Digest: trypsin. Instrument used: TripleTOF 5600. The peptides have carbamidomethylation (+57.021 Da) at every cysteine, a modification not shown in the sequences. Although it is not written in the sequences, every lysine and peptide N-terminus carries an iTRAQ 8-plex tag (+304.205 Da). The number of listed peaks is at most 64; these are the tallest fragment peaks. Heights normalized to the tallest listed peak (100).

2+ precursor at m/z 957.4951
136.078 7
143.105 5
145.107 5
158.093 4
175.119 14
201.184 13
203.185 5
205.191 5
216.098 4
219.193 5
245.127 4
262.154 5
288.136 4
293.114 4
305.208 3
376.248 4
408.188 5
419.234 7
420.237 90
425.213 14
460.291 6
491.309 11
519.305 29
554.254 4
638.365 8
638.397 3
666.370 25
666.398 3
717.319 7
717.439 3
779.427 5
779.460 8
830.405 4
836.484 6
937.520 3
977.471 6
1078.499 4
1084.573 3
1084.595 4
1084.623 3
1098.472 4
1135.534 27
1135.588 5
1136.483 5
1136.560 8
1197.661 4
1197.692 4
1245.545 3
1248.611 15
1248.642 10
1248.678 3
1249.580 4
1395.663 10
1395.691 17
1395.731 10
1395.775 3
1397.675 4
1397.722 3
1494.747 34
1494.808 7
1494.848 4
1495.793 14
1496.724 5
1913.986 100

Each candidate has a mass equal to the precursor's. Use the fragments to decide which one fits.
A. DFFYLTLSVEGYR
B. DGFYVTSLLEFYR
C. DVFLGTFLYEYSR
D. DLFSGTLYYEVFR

Answer C: DVFLGTFLYEYSR.

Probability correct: 99%
What each peak is:
  175.119 y1
  262.154 y2
  425.213 y3
  554.254 y4
  717.319 y5
  830.405 y6
  977.471 y7
  1078.499 y8
  1135.534 y9
  1248.611 y10
  1395.691 y11
  1494.747 y12
  420.237 b1
  519.305 b2
  666.370 b3
  779.460 b4
  836.484 b5
  937.520 b6
  1084.595 b7
  1197.692 b8
  158.093 y1-17
  245.127 y2-17
  408.188 y3-17
  491.309 a2
  1913.986 precursor
  293.114 internal YE
  136.078 imm. Y